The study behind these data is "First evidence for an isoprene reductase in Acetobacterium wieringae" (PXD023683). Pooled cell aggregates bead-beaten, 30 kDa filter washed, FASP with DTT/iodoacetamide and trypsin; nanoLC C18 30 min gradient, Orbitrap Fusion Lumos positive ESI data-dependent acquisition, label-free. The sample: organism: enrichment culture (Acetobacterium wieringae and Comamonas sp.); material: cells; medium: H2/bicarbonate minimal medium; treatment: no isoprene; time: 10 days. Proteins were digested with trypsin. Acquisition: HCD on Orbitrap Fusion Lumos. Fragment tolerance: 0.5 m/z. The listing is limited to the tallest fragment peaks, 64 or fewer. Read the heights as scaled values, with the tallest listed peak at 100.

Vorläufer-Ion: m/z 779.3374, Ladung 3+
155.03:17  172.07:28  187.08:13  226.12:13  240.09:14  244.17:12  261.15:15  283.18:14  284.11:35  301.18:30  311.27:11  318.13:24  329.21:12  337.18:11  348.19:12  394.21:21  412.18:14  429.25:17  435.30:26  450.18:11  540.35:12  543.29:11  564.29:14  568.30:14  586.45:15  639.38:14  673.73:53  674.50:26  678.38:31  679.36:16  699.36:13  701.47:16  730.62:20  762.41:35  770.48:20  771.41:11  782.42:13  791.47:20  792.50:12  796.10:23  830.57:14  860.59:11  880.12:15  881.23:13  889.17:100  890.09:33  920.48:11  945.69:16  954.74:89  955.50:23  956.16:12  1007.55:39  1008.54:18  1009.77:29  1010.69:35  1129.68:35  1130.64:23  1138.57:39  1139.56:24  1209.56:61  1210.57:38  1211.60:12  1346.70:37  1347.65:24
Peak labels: 155.03 (b2-NH3), 172.07 (b2), 244.17 (y2-NH3), 261.15 (y2), 283.18 (b3-H2O), 284.11 (b3-NH3), 301.18 (b3), 348.19 (y3), 412.18 (b4-NH3), 429.25 (b4), 435.30 (y4), 543.29 (b5-NH3), 564.29 (y5), 673.73 (y12^2), 678.38 (y6), 679.36 (y6+i), 730.62 (y13^2), 791.47 (y7), 792.50 (y7+i), 796.10 (y14^2), 860.59 (y15^2), 880.12 (y16-H2O^2), 889.17 (y16^2), 920.48 (y8), 954.74 (y17^2), 1007.55 (y9), 1008.54 (y9+i), 1138.57 (y10), 1139.56 (y10+i), 1209.56 (y11), 1210.57 (y11+i), 1346.70 (y12), 1347.65 (y12+i)
Putative IDs:
* GNEQMGEMLHAMSEINESSNK	99%
PTMs: none | Formula: C92H150N28O37S3 | Calculated mass: 2334.9879 Da | Precursor mass error: +1.1 ppm | Share of listed intensity explained: 62% | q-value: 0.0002 | Order not fixed by the main ion series: G1-N2, N20-K21